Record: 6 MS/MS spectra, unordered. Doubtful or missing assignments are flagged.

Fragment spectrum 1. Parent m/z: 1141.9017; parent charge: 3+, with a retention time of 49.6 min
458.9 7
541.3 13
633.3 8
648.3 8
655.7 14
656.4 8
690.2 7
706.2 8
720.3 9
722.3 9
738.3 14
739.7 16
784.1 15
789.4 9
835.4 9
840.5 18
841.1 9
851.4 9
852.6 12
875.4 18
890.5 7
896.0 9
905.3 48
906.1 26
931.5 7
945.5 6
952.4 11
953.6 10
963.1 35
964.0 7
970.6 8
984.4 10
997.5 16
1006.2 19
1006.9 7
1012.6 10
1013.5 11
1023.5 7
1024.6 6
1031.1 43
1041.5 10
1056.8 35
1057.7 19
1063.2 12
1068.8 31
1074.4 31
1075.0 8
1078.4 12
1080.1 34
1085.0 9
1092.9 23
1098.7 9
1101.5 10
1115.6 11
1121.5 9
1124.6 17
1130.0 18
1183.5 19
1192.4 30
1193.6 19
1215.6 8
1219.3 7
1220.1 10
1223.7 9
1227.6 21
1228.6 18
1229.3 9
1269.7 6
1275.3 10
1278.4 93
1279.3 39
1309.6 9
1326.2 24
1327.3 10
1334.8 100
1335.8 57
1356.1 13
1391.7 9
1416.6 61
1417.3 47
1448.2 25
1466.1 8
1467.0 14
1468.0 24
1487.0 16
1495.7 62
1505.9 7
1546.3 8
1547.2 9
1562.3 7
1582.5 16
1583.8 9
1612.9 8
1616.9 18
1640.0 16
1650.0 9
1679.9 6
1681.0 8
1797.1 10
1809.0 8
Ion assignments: {"738.3": "b7-H2O", "784.1": "y14^2", "840.5": "y15^2", "851.4": "b8-H2O", "852.6": "y24^3", "875.4": "y8", "890.5": "y25^3", "905.3": "y16^2", "952.4": "b9-H2O", "970.6": "b9", "1006.2": "y18^2", "1012.6": "y9", "1013.5": "a10", "1023.5": "b10-H2O", "1031.1": "y29^3", "1041.5": "b10", "1056.8": "y19^2", "1080.1": "y30^3", "1101.5": "b21^2", "1192.4": "y22^2", "1223.7": "b12-H2O", "1227.6": "y23^2", "1275.3": "b24^2", "1278.4": "y24^2", "1309.6": "y12", "1334.8": "y25^2", "1416.6": "y26^2", "1466.1": "b28-H2O^2", "1467.0": "y27^2", "1495.7": "y28^2", "1582.5": "b30^2", "1679.9": "y15", "1681.0": "y15 iso1", "1809.0": "y16"}
First choice: GEFTGTYITAVTATSN[Deamidated]EIKESPLHGTQNTINK
Estimated confidence: good, 95%
Also possible: nothing close
Mods: deamidation on N16
Error: -0.3 ppm
Protein: Avidin (AVD, P02701)
Residues: 51-82
Protein's organism: Gallus gallus

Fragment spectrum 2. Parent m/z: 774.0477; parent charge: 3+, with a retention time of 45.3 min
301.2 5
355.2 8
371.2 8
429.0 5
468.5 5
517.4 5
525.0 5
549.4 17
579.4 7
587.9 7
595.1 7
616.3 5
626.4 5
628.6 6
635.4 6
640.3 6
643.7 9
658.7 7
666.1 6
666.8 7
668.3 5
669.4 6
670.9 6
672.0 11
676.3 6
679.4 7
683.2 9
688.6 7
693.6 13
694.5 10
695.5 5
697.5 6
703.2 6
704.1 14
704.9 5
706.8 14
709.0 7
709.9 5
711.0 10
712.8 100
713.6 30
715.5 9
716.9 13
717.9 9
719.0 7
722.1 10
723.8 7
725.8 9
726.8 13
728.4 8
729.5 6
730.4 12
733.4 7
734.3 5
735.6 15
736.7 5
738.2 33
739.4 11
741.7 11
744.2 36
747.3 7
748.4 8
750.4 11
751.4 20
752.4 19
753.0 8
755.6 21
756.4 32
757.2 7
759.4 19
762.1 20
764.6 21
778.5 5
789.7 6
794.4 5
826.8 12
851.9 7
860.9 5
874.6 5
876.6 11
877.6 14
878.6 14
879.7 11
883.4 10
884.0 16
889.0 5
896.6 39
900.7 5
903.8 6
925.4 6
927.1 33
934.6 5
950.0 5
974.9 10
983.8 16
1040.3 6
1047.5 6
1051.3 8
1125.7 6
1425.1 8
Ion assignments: {"355.2": "b4", "468.5": "b5", "549.4": "y4", "669.4": "b7", "704.1": "y12-H2O^2", "712.8": "y12^2", "750.4": "b8-H2O", "778.5": "y6", "826.8": "y14^2", "877.6": "y7", "883.4": "y15^2", "896.6": "b9", "927.1": "y16^2", "983.8": "y17^2", "1040.3": "y18^2", "1125.7": "y9"}
First choice: GALILSNVQPSDTM[Oxidation]VTQC[Propionamide]EAR
Estimated confidence: tentative, 60%
Also possible: GALILSNVQP[Oxidation]SDTMVTQC[Propionamide]EAR, speculative, 10%; another sequence or form, speculative, 30%

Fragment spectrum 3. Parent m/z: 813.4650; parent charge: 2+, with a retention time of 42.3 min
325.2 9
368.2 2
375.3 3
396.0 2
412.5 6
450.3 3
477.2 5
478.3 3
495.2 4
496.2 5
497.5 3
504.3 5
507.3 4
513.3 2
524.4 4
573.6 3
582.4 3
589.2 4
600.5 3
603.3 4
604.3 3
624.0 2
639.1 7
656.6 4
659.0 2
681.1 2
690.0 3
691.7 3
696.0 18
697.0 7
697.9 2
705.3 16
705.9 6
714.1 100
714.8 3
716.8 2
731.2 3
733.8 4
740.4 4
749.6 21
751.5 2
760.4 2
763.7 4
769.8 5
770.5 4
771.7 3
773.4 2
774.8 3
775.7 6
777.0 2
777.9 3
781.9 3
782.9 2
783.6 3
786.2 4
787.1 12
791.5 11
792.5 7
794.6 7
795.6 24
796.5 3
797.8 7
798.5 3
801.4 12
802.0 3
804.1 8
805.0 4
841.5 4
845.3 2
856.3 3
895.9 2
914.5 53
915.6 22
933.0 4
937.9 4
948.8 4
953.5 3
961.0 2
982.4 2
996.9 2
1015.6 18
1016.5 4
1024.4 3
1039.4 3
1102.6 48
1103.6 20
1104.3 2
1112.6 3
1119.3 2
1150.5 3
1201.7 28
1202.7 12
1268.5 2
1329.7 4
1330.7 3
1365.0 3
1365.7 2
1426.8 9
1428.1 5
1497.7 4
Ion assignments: {"504.3": "y4", "507.3": "b5-NH3", "524.4": "b5", "603.3": "y5", "714.1": "y13^2", "749.6": "y14^2", "791.5": "b8-H2O", "914.5": "y8", "915.6": "y8 iso1", "1015.6": "y9", "1016.5": "y9 iso1", "1102.6": "y10", "1103.6": "y10 iso1", "1201.7": "y11", "1202.7": "y11 iso1", "1329.7": "y12", "1330.7": "y12 iso1", "1426.8": "y13"}
First choice: KAPQVSTPTLVE[Methyl]VSR
Estimated confidence: tentative, 55%
Also possible: KAPQVSTPTLVEVSR[Methyl], speculative, 25%; another sequence or form, speculative, 20%

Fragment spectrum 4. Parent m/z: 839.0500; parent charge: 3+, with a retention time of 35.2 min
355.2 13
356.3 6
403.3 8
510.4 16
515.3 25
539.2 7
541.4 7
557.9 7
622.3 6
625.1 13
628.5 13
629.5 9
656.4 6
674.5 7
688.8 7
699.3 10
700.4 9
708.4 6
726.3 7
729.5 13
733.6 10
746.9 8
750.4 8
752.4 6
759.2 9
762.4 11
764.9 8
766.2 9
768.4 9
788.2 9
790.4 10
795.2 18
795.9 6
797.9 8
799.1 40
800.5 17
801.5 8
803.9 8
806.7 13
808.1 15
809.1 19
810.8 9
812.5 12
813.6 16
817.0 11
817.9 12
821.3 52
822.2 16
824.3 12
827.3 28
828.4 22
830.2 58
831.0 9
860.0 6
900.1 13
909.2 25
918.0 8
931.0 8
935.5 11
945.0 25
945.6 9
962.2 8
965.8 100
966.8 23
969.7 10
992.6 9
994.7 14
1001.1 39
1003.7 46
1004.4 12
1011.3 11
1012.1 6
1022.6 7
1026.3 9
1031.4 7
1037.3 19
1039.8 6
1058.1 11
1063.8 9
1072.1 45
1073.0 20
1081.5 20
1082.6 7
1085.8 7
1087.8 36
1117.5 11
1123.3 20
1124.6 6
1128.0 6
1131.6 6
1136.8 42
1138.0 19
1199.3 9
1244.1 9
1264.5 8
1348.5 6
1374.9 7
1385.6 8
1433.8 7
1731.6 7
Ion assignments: {"355.2": "y3-H2O", "510.4": "b6", "515.3": "y5", "628.5": "y6", "699.3": "y7", "752.4": "b8", "817.9": "y14^2", "827.3": "y8", "900.1": "b16-H2O^2", "909.2": "b16^2", "935.5": "b17-H2O^2", "1001.1": "b18^2", "1003.7": "y17^2", "1072.1": "b20^2", "1087.8": "y19^2", "1123.3": "y20^2", "1136.8": "b21^2"}
First choice: KAAAPAP[Oxidation]EEEMDE[Methyl]C[Carbamidomethyl]EQALAAEPK
Estimated confidence: speculative, 25%
Also possible: KAAAPAPEEEM[Oxidation]D[Methyl]EC[Carbamidomethyl]EQALAAEPK, speculative, 20%; KAAAPAPEEEM[Oxidation]DEC[Carbamidomethyl]E[Methyl]QALAAEPK, speculative, 15%; KAAAPAPEEEM[Oxidation]DE[Methyl]C[Carbamidomethyl]EQALAAEPK, speculative, 15%; another sequence or form, speculative, 25%

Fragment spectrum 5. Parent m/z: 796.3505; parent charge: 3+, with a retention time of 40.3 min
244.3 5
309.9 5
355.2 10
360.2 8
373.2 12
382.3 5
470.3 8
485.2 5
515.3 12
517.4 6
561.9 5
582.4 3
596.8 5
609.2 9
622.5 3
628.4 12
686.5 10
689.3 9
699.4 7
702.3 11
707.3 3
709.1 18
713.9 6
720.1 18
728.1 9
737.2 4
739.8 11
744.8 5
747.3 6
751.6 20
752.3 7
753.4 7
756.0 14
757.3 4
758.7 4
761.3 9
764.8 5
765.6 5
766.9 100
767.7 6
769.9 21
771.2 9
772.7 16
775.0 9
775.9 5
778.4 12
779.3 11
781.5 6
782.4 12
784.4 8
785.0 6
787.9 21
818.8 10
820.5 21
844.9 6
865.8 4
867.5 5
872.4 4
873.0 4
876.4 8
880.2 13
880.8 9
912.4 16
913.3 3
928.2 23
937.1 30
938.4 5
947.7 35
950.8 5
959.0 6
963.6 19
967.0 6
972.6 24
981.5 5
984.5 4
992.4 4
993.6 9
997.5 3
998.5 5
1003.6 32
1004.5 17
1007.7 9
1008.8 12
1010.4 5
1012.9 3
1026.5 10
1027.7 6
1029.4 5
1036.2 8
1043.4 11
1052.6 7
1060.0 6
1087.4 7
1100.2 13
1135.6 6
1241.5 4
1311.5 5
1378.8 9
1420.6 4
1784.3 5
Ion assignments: {"244.3": "y2", "355.2": "y3-H2O", "373.2": "y3", "382.3": "b5", "515.3": "y5", "628.4": "y6", "699.4": "y7", "709.1": "b13^2", "737.2": "b8", "761.3": "y13^2", "844.9": "b15^2", "880.2": "b16^2", "937.1": "b17^2", "963.6": "b18-H2O^2", "972.6": "b18^2", "1003.6": "y17^2", "1007.7": "b19^2", "1087.4": "y19^2", "1241.5": "y11-H2O"}
First choice: AAAPAPEEEM[Oxidation]DEC[Carbamidomethyl]E[Methyl]QALAAEPK
Estimated confidence: speculative, 10%
Also possible: AAAPAPE[Methyl]EEM[Oxidation]DEC[Carbamidomethyl]EQALAAEPK, speculative, 10%; AAAPAPEEEM[Oxidation]D[Methyl]EC[Carbamidomethyl]EQALAAEPK, speculative, 10%; AAAPAPEEEM[Oxidation]DE[Methyl]C[Carbamidomethyl]EQALAAEPK, speculative, 5%; another sequence or form, fair, 65%

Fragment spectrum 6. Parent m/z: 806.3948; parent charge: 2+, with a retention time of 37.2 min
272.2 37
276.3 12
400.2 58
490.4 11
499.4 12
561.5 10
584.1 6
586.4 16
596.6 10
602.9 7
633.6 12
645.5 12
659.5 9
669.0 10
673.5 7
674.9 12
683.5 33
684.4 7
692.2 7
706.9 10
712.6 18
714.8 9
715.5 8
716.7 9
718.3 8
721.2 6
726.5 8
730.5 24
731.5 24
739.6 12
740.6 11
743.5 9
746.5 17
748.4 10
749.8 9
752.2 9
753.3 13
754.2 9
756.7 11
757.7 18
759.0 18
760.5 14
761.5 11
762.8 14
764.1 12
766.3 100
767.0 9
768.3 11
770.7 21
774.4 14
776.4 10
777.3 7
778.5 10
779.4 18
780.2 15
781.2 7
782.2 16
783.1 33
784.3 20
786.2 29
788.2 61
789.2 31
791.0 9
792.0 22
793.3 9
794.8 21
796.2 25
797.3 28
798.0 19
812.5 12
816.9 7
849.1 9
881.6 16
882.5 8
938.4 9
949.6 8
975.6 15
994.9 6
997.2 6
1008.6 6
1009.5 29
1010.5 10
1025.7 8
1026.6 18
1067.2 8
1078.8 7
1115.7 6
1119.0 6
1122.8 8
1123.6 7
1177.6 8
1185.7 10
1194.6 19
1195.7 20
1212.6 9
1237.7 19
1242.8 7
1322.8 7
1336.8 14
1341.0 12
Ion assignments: {"272.2": "y2", "276.3": "b2", "400.2": "y3", "490.4": "b4", "499.4": "y4", "586.4": "y5 or b5-NH3", "669.0": "y12^2", "673.5": "y6", "730.5": "y7", "881.6": "y8", "1008.6": "b9-H2O", "1009.5": "y9", "1010.5": "y9 iso1", "1026.6": "b9", "1122.8": "y10", "1123.6": "y10 iso1", "1194.6": "b11-H2O", "1212.6": "b11", "1237.7": "y11", "1322.8": "b12-H2O", "1336.8": "y12"}
First choice: FQVDLQC[Trioxidation]GSSVKPR
Estimated confidence: good, 85%
Also possible: another sequence or form, speculative, 15%
Mods: trioxidation on C7
Error: +1.7 ppm

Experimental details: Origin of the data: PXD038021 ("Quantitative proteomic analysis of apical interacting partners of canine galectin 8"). The sample was taken from Canis lupus familiaris. The study asks which apical surface proteins of polarized canine epithelial cells bind extracellular galectin 8, which lengthens primary cilia. Apical proteins were biotinylated, incubated with GST-galectin 8, purified by two-step affinity purification and identified by GeLC-MS/MS in two independent experiments. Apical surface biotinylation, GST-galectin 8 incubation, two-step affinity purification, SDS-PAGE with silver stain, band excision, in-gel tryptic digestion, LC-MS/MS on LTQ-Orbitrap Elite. Experimental condition: treatment: GST-galectin 8 pull-down; extract: apical biotinylation and two-step affinity purification. The proteins had been digested by trypsin. Instrument: LTQ Orbitrap Elite (fragmentation by CID). Fragments were measured at unit resolution, so match them within 0.5 m/z.